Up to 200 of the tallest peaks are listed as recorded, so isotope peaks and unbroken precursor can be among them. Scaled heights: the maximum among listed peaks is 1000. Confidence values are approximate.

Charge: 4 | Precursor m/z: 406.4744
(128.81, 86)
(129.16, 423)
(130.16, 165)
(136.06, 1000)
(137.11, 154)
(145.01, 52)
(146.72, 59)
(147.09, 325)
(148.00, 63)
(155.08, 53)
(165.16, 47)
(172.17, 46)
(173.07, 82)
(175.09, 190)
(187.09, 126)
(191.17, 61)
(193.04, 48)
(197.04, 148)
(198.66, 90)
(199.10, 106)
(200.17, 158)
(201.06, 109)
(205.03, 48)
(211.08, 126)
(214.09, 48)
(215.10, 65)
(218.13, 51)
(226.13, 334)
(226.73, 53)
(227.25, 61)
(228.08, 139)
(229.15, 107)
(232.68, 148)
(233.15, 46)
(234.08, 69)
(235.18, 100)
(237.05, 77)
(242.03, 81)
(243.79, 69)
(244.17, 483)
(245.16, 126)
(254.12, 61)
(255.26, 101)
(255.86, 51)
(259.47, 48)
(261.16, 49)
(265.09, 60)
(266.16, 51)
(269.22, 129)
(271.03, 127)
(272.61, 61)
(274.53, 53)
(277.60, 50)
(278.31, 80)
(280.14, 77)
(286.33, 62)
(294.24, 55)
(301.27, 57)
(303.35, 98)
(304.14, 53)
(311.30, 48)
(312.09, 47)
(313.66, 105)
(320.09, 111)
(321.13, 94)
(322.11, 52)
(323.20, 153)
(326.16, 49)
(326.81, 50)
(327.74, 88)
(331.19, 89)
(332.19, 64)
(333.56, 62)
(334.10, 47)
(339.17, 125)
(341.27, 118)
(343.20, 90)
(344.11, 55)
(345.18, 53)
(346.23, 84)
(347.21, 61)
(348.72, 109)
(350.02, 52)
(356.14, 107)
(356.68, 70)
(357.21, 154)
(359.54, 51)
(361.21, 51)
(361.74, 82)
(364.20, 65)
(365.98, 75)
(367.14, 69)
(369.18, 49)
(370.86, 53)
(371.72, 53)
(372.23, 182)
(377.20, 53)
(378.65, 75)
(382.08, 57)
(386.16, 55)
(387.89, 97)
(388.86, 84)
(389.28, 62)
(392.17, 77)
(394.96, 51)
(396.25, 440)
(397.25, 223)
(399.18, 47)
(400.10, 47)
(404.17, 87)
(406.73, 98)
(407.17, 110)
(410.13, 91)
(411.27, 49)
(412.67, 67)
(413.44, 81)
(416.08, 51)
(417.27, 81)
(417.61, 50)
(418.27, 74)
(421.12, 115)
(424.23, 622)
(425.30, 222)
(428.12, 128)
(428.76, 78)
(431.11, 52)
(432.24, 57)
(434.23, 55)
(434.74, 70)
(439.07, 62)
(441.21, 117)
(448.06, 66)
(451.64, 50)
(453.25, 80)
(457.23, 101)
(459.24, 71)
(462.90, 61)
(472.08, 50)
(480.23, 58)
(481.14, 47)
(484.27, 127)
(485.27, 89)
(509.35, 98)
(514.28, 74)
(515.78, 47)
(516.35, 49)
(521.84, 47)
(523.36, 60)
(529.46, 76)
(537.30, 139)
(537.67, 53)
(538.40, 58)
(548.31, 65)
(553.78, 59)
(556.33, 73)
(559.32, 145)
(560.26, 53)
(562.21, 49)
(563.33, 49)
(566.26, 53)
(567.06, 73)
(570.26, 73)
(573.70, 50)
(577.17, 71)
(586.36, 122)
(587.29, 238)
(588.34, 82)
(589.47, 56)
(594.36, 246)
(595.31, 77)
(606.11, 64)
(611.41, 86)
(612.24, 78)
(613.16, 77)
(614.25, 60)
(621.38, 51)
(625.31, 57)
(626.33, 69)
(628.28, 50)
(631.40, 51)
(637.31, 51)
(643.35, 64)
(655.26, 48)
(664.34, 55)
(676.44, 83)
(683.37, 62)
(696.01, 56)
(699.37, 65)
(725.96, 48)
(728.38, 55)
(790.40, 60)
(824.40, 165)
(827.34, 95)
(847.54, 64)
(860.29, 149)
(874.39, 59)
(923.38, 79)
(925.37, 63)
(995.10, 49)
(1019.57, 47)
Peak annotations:
129.16,b2 or y1-H2O
147.09,y1
226.13,y2-H2O
244.17,y2
343.20,y3
372.23,b5
699.37,y7
827.34,b10
Ranked matches:
1. AGSGVATLGLPDSPGVPK	90%
Modifications: none
Error: +0.6 ppm
Cleavages seen: 6 of 17
Source protein: Glutamate-1-semialdehyde 2,1-aminomutase (hemL, Q110Z9)
Measured neutral mass: 1621.868 Da
Stretches of unproven order: A1-V5, A6-L10, D12-G15

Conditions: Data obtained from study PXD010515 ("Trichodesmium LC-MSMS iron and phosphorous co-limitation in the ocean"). The sample derives from Trichodesmium erythraeum IMS101. Experimental condition: strain: IMS101. The digesting enzyme was trypsin. These spectra were measured on Orbitrap Fusion. Fragments were measured at unit resolution, so match them within 0.5 m/z.